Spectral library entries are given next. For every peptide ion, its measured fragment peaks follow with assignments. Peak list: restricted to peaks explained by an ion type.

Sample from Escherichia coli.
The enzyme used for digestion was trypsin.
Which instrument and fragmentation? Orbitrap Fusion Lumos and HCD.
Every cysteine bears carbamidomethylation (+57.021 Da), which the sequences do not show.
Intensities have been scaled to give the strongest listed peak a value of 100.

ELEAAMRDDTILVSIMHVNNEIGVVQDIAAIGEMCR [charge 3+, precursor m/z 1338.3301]
652.2554;39 "y5" / 763.8822;14 "b14-H2O++" / 765.3405;12 "y6" / 836.3776;13 "y7" / 907.4138;21 "y8" /
963.4785;19 "b17++" / 1013.0135;32 "b18++" / 1020.4973;29 "y9" / 1031.4492;12 "b9" / 1113.0475;12 "y20++" /
1113.5482;18 "y20++ iso1" / 1135.5261;14 "y10" / 1191.5768;23 "b21++" / 1192.0789;51 "b21++ iso1" / 1245.5802;19 "b11" /
1248.1182;21 "b22++" / 1263.5846;22 "y11" / 1276.6343;15 "b23++" / 1278.6252;14 "y23++" / 1279.1267;24 "y23++ iso1" /
1326.1616;17 "b24++" / 1326.6631;37 "b24++ iso1" / 1332.3138;22 "p-H2O+++" / 1332.6559;100 "p-NH3+++" / 1362.6530;30 "y12" /
1375.6991;12 "b25++" / 1457.7336;25 "b13" / 1497.2411;21 "b27++" / 1518.7412;45 "y14" / 1631.8270;26 "y15" /
1657.8473;14 "b15" / 1681.3667;15 "b31++" / 1788.8882;28 "b16" / 1988.9572;18 "y18"
Est. probability: 99%

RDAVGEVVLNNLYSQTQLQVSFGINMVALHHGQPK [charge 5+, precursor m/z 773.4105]
228.1350;11 "internal LN" / 342.1783;14 "internal LNN" / 364.1915;17 "b7++" / 413.7261;31 "b8++" / 470.2684;29 "b9++" /
527.2902;12 "b10++" / 584.3114;43 "b11++" / 616.3242;12 "y11++" / 628.3069;33 "b6" / 640.8536;57 "b12++" /
701.3766;31 "y13++" / 727.3759;73 "b7" / 807.4241;13 "y22+++" / 818.4274;100 "y15++" / 826.4439;83 "b8" /
861.7784;48 "y23+++" / 867.9611;73 "y16++" / 887.4863;11 "y8" / 899.4729;12 "y24+++" / 923.4791;14 "y17-NH3++" /
923.9812;18 "y17-NH3++ iso1" / 931.9906;70 "y17++" / 939.5279;30 "b9" / 944.4840;14 "b17++" / 975.5011;15 "y26+++" /
988.5328;49 "y18++" / 1052.5624;13 "y19++" / 1103.0854;12 "y20++" / 1103.5869;23 "y20++ iso1" / 1167.6140;18 "b11" /
1210.6305;14 "y22++" / 1292.1632;16 "y23++"
Est. probability: 98%

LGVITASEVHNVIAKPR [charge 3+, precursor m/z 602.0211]
171.1131;9 "b2" / 270.1818;21 "b3" / 355.2712;7 "a4" / 383.2662;6 "b4" / 467.7842;3 "y8++" /
471.3059;4 "y4" / 512.2964;8 "y14+++" / 545.3192;6 "y15+++" / 581.8395;3 "y10++" / 584.3898;4 "y5" /
625.3559;21 "y11++" / 660.8748;28 "y12++" / 711.3989;100 "y13++" / 767.9409;60 "y14++" / 797.5011;4 "y7" /
817.4749;8 "y15++" / 845.9858;24 "y16++" / 934.5607;5 "y8"
Est. probability: 99%